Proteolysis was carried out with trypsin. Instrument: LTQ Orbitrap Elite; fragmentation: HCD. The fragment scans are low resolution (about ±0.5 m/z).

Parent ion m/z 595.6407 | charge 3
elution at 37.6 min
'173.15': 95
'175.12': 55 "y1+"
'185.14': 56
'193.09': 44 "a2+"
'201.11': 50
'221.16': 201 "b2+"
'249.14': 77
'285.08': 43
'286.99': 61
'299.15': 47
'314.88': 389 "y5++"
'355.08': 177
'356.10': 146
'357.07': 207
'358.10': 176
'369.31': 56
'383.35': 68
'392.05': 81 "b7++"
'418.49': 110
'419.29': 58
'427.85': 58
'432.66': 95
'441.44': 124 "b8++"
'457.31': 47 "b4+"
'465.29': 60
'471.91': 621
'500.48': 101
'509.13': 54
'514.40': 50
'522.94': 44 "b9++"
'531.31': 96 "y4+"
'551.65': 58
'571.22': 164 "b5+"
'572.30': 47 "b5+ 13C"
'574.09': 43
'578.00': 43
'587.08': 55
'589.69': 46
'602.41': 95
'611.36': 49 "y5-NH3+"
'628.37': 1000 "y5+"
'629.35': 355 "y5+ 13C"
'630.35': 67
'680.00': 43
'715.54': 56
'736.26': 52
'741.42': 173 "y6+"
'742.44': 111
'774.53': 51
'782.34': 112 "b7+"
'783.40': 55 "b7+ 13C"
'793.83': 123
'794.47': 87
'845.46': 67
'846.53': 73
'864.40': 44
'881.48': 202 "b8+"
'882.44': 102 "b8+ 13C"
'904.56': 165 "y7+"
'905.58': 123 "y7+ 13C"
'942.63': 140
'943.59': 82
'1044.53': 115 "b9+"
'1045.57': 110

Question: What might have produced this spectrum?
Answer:
* GYVHNPNVYLPLNER (99%)

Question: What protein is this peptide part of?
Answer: 33 kDa chaperonin (hslO, B8I894, Ruminiclostridium cellulolyticum), residues 89 to 103.

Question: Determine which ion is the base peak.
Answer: m/z 628.37 represents y5+, namely the last 5 residues (PLNER), charge 1+.